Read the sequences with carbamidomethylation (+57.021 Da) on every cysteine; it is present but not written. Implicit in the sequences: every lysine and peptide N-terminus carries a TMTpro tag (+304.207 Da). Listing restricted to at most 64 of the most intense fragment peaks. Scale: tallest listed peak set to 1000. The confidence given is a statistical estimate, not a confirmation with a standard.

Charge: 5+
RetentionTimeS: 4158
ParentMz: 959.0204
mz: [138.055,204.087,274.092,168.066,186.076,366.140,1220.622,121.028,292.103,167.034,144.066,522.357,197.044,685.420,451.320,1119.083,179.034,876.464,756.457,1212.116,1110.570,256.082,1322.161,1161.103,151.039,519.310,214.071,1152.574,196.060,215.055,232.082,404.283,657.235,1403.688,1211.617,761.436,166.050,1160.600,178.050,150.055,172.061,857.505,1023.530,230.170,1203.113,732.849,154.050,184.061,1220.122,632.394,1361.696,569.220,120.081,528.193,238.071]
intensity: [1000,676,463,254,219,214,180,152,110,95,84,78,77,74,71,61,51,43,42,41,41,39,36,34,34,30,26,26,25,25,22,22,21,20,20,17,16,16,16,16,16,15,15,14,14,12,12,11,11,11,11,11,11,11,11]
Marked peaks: 120.08 is imm(F), 138.06 is oxonium HexNAc fragment, 144.07 is oxonium HexNAc fragment, 168.07 is oxonium HexNAc-2H2O, 186.08 is oxonium HexNAc-H2O, 204.09 is oxonium HexNAc, 274.09 is oxonium NeuAc-H2O, 292.10 is oxonium NeuAc, 366.14 is oxonium HexHexNAc, 404.28 is b1, 451.32 is y1, 519.31 is b2, 522.36 is y2, 528.19 is oxonium Hex2HexNAc, 632.39 is b3, 657.24 is oxonium HexHexNAcNeuAc, 685.42 is y3, 756.46 is y4, 761.44 is b4, 857.51 is y5, 876.46 is b5, 1023.53 is b6, 1119.08 is Y0++, 1152.57 is b7, 1220.62 is Y1++, 1322.16 is Y2++, 1361.70 is y9
Rank 1: VDLEDFENNTAYAK carrying about 2554 Da of N-glycan of unsettled composition, high

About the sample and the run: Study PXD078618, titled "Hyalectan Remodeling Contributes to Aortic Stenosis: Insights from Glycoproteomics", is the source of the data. Source organism: Homo sapiens. Experimental condition: material: aortic valve leaflet; extract: guanidine HCl extract, glycopeptide enriched (HILIC-Z); multiplexed groups: control valve, noncalcified and calcified regions of diseased valve, pooled reference. Protease used: trypsin. The spectra come from Orbitrap Ascend, and fragmentation was by HCD.